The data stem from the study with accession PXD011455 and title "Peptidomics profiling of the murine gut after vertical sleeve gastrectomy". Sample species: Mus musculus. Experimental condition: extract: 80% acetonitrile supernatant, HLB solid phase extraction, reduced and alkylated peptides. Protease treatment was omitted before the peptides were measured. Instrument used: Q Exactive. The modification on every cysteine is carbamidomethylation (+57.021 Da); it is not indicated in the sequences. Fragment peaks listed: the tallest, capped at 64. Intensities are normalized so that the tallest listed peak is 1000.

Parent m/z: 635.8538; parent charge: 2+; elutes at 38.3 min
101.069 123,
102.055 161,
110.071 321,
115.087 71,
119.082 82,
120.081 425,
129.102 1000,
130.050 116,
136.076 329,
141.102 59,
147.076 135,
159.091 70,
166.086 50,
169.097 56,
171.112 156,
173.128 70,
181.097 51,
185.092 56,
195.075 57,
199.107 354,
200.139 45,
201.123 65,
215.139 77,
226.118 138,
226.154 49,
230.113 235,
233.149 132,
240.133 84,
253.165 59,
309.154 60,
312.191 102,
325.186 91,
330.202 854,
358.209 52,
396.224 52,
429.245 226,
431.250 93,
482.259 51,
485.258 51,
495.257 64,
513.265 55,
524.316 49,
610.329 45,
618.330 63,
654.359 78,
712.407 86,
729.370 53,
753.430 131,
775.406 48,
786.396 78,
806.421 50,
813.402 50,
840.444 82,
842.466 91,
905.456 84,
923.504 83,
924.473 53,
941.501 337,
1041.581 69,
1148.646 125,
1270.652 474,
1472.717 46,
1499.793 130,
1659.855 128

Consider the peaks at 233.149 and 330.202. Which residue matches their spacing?
Observed 97.053, residue mass 97.053, matched to proline (P).

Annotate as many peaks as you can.
330.202	y3+
941.501	b9+
230.113	b2+
429.245	b4+
233.149	y2+
753.430	b7+
312.191	y3-H2O+
431.250	y4+
325.186	internal PQV
842.466	y8+
923.504	b9-H2O+
840.444	b8+
654.359	b6+
215.139	y2-H2O+
1041.581	y10+
513.265	internal PQVST
924.473	b9-NH3+
358.209	b3+
396.224	internal APQV

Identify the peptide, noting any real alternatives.
TQKAPQVSTPTL, near certain, 99%

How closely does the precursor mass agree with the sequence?
+0.1 ppm, based on a calculated m/z of 635.8537.

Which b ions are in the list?
b2, b3, b4, b6, b7, b8 and b9.